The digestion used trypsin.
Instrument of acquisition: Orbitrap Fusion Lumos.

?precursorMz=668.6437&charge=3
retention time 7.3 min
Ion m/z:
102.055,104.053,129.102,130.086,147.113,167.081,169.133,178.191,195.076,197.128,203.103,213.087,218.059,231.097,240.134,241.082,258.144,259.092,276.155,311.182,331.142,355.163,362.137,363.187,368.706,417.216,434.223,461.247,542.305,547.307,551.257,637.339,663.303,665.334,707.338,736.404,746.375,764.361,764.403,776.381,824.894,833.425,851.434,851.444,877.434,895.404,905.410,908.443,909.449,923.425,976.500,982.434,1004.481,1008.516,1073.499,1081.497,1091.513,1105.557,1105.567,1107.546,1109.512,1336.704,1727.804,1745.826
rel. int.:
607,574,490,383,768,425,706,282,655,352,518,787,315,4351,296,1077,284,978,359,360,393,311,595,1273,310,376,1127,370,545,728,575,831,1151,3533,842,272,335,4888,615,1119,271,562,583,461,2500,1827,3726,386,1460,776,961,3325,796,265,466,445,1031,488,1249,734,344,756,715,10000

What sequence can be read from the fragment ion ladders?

The precursor m/z of 668.6437 at charge 3+ translates to a neutral mass of 2002.909 Da.

We read the y series from the C-terminus, starting from water plus a proton (19.018):
y1 147.113: +128.095 = K
y2 276.155: +129.042 = E
y3 363.187: +87.032 = S
y4 434.223: +71.036 = A
y5 547.307: +113.084 = L/I
y6 707.338: +160.031 = C(+57.02)
y7 764.361: +57.023 = G
y8 895.404: +131.043 = M
y9 982.434: +87.030 = S
y10 1081.497: +99.063 = V
y 1745.826: +664.329 = a gap, left open
Delta mass, final y ion to intact peptide (MH+): 258.09 = perhaps E + E

b ions in order from the N-terminus, measured from a proton (1.007):
b2 259.092: +258.085 = perhaps E + E
b 923.425: +664.333 = a gap, left open
b 1109.512: +186.087 = a gap that could be W, or S + V

Sequence with mass gaps: [258.085 Da][664.333 Da]VSMGC[Carbamidomethyl]LASEK. L stands for leucine or isoleucine, which have the same mass.

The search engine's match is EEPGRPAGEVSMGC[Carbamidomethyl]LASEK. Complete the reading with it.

- EE: calculated 258.085, observed 258.085
- PGRPAGE: calculated 664.329, observed 664.333
The whole peptide comes to 2002.909 Da, against 2002.909 measured.

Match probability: 99%
Assignments:
1745.826 → y17+
764.361 → y7+
231.097 → a2+
905.410 → b9-H2O+
982.434 → y9+
895.404 → y8+
363.187 → y3+
434.223 → y4+
241.082 → b2-H2O+
1091.513 → b11-H2O+
259.092 → b2+
707.338 → y6+
1004.481 → b10-H2O+
923.425 → b9+
147.113 → y1+
547.307 → y5+
1727.804 → y17-H2O+
102.055 → a1+
551.257 → b5-H2O+
104.053 → imm M
129.102 → y1-H2O+
1081.497 → y10+
331.142 → int GC[Carbamidomethyl]L
130.086 → y1-NH3+
311.182 → int PGR
276.155 → y2+
1109.512 → b11+
218.059 → int GC[Carbamidomethyl]
355.163 → int PAGE
258.144 → y2-H2O+
824.894 → y16++